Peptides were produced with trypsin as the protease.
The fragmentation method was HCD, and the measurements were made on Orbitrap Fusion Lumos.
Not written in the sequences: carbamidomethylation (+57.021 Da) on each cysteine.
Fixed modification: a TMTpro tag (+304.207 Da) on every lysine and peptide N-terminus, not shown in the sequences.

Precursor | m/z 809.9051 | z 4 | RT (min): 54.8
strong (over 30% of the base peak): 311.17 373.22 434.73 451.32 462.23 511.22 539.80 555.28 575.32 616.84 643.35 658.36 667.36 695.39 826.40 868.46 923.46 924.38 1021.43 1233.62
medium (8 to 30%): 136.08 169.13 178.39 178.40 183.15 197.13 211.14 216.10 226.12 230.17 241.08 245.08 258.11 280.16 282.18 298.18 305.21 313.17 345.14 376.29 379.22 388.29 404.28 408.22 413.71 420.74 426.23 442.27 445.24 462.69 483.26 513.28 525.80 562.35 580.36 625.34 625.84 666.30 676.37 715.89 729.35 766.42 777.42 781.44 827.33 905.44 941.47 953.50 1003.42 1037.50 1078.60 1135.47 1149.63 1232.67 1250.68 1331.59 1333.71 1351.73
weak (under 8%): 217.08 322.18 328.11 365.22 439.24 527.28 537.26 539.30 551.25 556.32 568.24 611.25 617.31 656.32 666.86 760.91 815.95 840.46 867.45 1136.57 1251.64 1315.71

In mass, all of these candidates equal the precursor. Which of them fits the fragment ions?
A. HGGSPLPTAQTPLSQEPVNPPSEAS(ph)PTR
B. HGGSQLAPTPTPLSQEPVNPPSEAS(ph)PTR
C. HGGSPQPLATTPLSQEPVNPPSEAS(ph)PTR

HGGSPQPLATTPLSQEPVNPPSEAS(ph)PTR (C). Totals of matched b and y ions: 21 for A, 22 for B and 28 for C.

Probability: 98%
Explained peaks:
373.22	y3
611.25	y5
827.33	y7
924.38	y8
462.69	y8(2+)
1021.43	y9
511.22	y9(2+)
1135.47	y10
568.24	y10(2+)
1331.59	y12
666.30	y12(2+)
442.27	b1
556.32	b3
643.35	b4
322.18	b4(2+)
868.46	b6
434.73	b6(2+)
483.26	b7(2+)
1078.60	b8
539.80	b8(2+)
1149.63	b9
575.32	b9(2+)
1250.68	b10
625.84	b10(2+)
1351.73	b11
676.37	b11(2+)
781.44	b13(2+)
953.50	b16(2+)
513.28	y5-H3PO4
729.35	y7-H3PO4
826.40	y8-H3PO4
413.71	y8-H3PO4(2+)
923.46	y9-H3PO4
1003.42	y9-H2O
462.23	y9-H3PO4(2+)
1037.50	y10-H3PO4
1136.57	y11-H3PO4
1233.62	y12-H3PO4
617.31	y12-H3PO4(2+)
625.34	b4-H2O
313.17	b4-H2O(2+)
1232.67	b10-H2O
616.84	b10-H2O(2+)
1333.71	b11-H2O
667.36	b11-H2O(2+)
715.89	b12-H2O(2+)
815.95	b14-H2O(2+)
840.46	a6
169.13	PV-CO internal
183.15	PL-CO internal
197.13	PV internal
211.14	PL internal
216.10	SQ internal
217.08	SE internal
226.12	PQ internal
258.11	QE internal
280.16	PLS-H2O internal
282.18	PLA internal
298.18	PLS internal
311.17	PVN internal
345.14	SQE internal
408.22	PVNP internal
426.23	PLSQ internal
555.28	PLSQE internal
305.21	cleaved tag